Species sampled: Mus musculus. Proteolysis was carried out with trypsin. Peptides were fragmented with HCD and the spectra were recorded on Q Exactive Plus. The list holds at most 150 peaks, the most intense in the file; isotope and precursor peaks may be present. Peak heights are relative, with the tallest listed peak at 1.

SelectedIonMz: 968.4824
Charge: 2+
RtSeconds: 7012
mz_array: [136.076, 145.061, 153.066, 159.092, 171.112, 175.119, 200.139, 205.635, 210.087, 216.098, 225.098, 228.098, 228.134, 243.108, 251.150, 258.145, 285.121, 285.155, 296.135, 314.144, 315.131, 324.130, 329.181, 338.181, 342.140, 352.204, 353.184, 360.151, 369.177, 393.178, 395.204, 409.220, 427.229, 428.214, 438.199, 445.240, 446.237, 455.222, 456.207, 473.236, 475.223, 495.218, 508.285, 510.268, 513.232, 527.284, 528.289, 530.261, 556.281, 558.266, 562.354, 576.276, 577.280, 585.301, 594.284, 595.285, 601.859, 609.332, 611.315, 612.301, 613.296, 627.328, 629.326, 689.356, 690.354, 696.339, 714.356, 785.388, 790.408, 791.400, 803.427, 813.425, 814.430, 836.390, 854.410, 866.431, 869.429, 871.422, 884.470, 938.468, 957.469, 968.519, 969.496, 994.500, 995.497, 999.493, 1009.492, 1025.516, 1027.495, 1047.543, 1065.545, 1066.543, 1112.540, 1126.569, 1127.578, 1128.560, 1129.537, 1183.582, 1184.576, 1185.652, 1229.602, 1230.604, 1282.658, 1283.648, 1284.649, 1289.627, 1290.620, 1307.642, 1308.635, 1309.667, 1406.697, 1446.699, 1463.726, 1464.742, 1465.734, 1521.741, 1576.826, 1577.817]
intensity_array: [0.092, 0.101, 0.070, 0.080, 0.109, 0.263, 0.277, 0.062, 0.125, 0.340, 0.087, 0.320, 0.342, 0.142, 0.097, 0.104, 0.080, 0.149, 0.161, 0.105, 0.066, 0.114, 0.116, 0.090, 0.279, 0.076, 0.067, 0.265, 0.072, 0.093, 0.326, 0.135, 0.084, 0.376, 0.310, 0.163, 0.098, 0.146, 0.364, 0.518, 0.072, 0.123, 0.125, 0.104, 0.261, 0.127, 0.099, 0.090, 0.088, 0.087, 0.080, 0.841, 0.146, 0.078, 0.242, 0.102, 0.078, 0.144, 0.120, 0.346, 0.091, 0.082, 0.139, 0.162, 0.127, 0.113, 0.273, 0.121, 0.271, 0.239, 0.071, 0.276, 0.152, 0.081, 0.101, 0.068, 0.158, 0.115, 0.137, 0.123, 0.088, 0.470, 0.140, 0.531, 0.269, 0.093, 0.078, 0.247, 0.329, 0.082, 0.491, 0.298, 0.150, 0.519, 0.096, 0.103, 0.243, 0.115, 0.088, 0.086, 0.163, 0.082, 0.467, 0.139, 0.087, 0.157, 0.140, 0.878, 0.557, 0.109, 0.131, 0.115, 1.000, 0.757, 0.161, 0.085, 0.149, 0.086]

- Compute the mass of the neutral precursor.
  First m/z − 1.00728, then × 2: 1934.950 Da.

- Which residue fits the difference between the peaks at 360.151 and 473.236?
  Gap of 113.085 observed, consistent with residue mass 113.084 for leucine or isoleucine (L/I).

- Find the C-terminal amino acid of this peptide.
  Tyrosine (Y).

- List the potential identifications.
  1. GSTNLGVNQAGFTLHSAVY (confident, 99%)

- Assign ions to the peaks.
  y14 1463.726
y12 1307.642
y5 576.276
y14 13C 1464.742
y12 13C 1308.635
y9 994.500
b5 473.236
y10 1065.545
b5-17 456.207
b7-17 612.301
internal-NL 228.134
internal-TN 216.098
internal-HSAV 395.204
b3-18 228.098
y10 13C 1066.543
b4-18 342.140
internal-NL-28 200.139
y7 790.408
y9 13C 995.497
b4 360.151
b6-17 513.232
b12-17 1129.537
a5 445.240
b13-18 1229.602
y6 689.356
y14 13C2 1465.734
internal-HSA 296.135
b18-17^2 869.429
y12-18 1289.627
internal-NLG 285.155
y15 1576.826
b5-18 455.222
y5 13C 577.280
internal-NQ 243.108
y12-18 13C 1290.620
b7 629.326
internal-LHSA 409.220
y13 1406.697
y6 13C 690.354
b7-18 611.315
internal-TNL 329.181
y14-17 1446.699
b9 871.422
internal-LG 171.112
internal-NQA 314.144
internal-SAV 258.145
b12-18 1128.560
b9-17 854.410
b2 145.061
internal-LH 251.150
b11 999.493
Y immonium 136.076
internal-LHS 338.181
b6 530.261
internal-HS 225.098
y5-18 558.266
y15 13C 1577.817
b13-18 13C 1230.604
y10-18 1047.543

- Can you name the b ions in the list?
  b2, b4, b5, b6, b7, b9 and b11.

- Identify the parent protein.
  Alpha-adducin (Add1, Q9QYC0), residues 210 to 228.

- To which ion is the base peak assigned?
  The annotation at m/z 1463.726 is y14, which stands for the last 14 residues (GVNQAGFTLHSAVY), charge 1+.